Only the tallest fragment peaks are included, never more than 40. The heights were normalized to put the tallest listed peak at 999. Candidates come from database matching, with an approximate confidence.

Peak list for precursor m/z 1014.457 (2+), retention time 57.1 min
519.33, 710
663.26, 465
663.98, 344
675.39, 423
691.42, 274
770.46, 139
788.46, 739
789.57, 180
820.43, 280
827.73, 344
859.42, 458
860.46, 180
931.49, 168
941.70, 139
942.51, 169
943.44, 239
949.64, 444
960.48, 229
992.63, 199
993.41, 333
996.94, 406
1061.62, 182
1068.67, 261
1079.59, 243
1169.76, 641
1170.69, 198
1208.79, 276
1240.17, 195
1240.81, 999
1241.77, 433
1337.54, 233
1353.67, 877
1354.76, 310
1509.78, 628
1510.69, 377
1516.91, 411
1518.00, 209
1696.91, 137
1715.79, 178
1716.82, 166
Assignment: MGADHYIATLEEGDWGEK(+6) (probable, 90%)
Theoretical neutral mass: 2026.9038 Da; Share of listed intensity explained: 52%; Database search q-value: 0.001; Taxon: Saccharomyces cerevisiae; Measured neutral mass: 2026.899 Da
Annotation:
- y9, 1068.67
- y10, 1169.76
- y11, 1240.81
- y12, 1353.67
- y13, 1516.91
- y14(2+), 827.73
- b6, 675.39
- b7, 788.46
- b8, 859.42
- b9, 960.48
- b7-H2O, 770.46
- b9-H2O, 942.51
- b7 M+1, 789.57
- b8 M+1, 860.46
- y10 M+1, 1170.69
- y11 M+1, 1241.77
- y12 M+1, 1354.76
- y13 M+1, 1518.00

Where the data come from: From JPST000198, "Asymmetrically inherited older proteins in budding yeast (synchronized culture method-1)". Origin (species): Saccharomyces cerevisiae. Experimental condition: material: daughter cells; treatment: alpha-factor synchronization; time: one cell cycle after G1 release; fraction: fraction 3. Enzymatic digestion was performed using trypsin. MS instrument: LTQ Orbitrap. Fragment tolerance: 0.5 m/z.